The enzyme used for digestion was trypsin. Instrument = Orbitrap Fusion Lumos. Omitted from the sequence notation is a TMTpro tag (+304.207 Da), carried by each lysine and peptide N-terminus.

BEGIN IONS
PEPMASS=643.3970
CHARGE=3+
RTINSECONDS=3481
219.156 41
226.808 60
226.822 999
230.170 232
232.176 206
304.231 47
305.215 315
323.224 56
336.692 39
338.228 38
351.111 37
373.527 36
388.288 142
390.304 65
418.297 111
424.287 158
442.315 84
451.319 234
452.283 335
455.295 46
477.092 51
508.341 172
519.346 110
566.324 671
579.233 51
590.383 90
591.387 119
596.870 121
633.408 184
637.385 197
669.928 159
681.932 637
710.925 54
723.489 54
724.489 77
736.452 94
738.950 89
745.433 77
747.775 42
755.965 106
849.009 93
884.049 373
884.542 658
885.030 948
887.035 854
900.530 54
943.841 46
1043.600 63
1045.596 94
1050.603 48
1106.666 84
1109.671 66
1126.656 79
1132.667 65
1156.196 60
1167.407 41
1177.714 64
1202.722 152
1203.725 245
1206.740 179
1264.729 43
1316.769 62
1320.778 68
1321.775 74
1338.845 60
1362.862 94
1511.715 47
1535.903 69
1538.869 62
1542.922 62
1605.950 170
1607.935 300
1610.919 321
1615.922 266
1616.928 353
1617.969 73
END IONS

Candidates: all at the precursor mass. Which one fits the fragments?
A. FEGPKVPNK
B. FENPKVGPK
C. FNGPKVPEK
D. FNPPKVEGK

Selected: D, FNPPKVEGK. Matches (b and y ions) = 3 for A, 3 for B, 6 for C and 12 for D.

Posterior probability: 99%
Fragment annotation: 305.215 is intact tag; 424.287 is a1; 451.319 is y1; 452.283 is b1; 508.341 is y2; 566.324 is b2; 596.870 is b5 2+; 633.408 is y6 2+; 637.385 is y3; 681.932 is y7 2+; 710.925 is b7 2+; 736.452 is y4; 738.950 is y8 2+; 1362.862 is y7